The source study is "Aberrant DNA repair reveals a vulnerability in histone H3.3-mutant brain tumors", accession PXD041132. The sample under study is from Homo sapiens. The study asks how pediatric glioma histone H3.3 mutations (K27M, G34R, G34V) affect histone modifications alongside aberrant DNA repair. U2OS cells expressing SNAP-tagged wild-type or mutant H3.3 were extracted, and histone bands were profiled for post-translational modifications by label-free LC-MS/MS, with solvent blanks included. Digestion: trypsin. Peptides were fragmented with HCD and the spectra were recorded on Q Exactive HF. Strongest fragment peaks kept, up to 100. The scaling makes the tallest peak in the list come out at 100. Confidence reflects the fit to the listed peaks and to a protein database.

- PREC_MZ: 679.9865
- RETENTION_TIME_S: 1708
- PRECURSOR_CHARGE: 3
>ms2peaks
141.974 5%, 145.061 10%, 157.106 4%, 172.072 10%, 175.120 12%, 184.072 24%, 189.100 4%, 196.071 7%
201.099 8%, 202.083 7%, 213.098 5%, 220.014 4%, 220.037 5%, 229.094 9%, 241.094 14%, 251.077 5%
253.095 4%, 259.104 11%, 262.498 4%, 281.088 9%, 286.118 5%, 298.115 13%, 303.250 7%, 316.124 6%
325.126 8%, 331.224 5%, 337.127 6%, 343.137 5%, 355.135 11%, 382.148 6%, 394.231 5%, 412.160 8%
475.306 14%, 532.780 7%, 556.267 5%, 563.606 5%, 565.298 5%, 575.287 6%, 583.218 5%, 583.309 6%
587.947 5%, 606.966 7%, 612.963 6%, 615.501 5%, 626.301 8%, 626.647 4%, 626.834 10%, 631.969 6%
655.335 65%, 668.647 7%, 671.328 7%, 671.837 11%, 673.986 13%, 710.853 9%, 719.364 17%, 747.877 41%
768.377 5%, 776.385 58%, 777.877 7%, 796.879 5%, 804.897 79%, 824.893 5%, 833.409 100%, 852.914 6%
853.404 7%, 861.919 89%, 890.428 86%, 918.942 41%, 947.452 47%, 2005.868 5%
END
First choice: GSGGGGGGGGQGSTNYGK[Propionyl]SQRR
P(correct): 85%
Competing matches: something unlisted (prob. 15%)
Modifications: propionylation on K18 | Chemical formula: C79H128N32O32 | Calculated mass: 2036.9372 Da | Precursor mass error: +0.2 ppm | Cleavages seen: 15 of 21 | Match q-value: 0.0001 | Species: Homo sapiens | Order taken from the database: G1-S2, G12-S13, N15-Y16, G17-Q20
Matched peaks: y16(2+) 833.409; y17(2+) 861.919; y18(2+) 890.428; y15(2+) 804.897; y11(2+) 655.335; y14(2+) 776.385; y20(2+) 947.452; y13(2+) 747.877; y19(2+) 918.942; b3-18 184.072; y12(2+) 719.364; b4-18 241.094; b5-18 298.115; parent-18(3+) 673.986; y1 175.120; b4 259.104; b6-18 355.135; b2 145.061; GGG internal 172.072; y12-17(2+) 710.853; GGGG internal 229.094; b7-18 412.160; y17-17(2+) 853.404; b3 202.083; y8(2+) 532.780; y20(3+) 631.969; y19(3+) 612.963; y9(2+) 583.309; y17-18(2+) 852.914; b5 316.124; b10-18 583.218; y16-17(2+) 824.893; y2 331.224; y6(2+) 394.231